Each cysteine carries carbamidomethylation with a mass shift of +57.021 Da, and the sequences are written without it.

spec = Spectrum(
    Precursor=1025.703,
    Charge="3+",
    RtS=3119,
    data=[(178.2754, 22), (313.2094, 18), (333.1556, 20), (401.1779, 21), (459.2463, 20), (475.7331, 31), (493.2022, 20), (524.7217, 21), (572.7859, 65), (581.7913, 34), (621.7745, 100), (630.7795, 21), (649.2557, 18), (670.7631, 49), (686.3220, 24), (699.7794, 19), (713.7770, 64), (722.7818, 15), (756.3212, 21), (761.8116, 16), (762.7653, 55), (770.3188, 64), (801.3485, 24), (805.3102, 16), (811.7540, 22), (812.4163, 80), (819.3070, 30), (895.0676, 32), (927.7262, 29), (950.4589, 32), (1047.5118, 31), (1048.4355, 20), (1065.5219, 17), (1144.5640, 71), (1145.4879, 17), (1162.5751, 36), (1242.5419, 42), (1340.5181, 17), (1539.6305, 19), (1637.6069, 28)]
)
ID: RREEDDS(ph)DS(ph)ENELPPS(ph)S(ph)PQQHFR, probability 85%
Modified residues: phosphorylation on S7, phosphorylation on S9, phosphorylation on S16 and phosphorylation on S17; Explained intensity: 47%; Backbone bonds with an ion: 7 of 22; Source protein: DNA replication licensing factor MCM2 (MCM2, P29469); Position in protein: 8-30; Taxon: Saccharomyces cerevisiae; Observed mass: 3074.087 Da; Order not fixed by the main ion series: E3-D5, S7-E12, P14-S17, P18-Q20, H21-R23
Interpreted peaks: 313.2094 b2 | 401.1779 b6++ | 459.2463 y3 | 493.2022 b8-H3PO4++ | 524.7217 y8-H3PO4++ | 621.7745 y10-H3PO4++ | 670.7631 y10++ | 686.3220 b5 | 762.7653 b12-H3PO4++ | 801.3485 b6 | 811.7540 b12++ | 812.4163 y6 | 819.3070 b13-H3PO4++ | 1048.4355 y8-H3PO4 | 1145.4879 y9-H3PO4 | 1242.5419 y10-H3PO4 | 1340.5181 y10 | 1637.6069 b13-H3PO4

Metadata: Taxonomy: Saccharomyces cerevisiae. Experimental condition: run type: fraction series; material: purified MCM2-7 double hexamer-Sld3/Sld7 protein complex; treatment: BS3 crosslinking; dose: 5 mM BS3; extract: tryptic peptides, size exclusion enriched crosslinked peptides; fraction: SEC fraction 10. Cleaved with trypsin. Mass spectrometer used: Orbitrap Fusion Lumos.